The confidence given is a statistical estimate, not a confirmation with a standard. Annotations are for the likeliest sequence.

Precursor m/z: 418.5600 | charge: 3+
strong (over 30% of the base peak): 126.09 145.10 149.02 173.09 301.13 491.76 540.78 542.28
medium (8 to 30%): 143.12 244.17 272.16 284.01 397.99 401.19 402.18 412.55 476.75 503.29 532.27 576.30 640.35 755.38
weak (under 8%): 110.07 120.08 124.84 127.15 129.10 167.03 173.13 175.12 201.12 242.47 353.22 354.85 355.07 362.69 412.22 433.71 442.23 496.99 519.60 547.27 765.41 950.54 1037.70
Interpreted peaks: 110.07: imm H, 143.12: a_1, 175.12: y_1, 244.17: a_2, 272.16: b_2, 353.22: b_3-H2O, 412.55: precursor-H2O^3+, 433.71: y_7-NH3^2+, 442.23: y_7^2+, 491.76: y_8^2+, 503.29: y_4, 542.28: y_9^2+, 640.35: y_5, 755.38: y_6
Ranked matches:
1. (ac)-KTVQDHSQIR (98%)
Calculated monoisotopic mass: 1252.6524 Da; Error: +4.6 ppm; Matched intensity: 28%; Bonds covered: 7 of 9; Precursor neutral mass: 1252.658 Da

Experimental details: The material is from Homo sapiens. Proteolysis: trypsin. Fragmentation: HCD.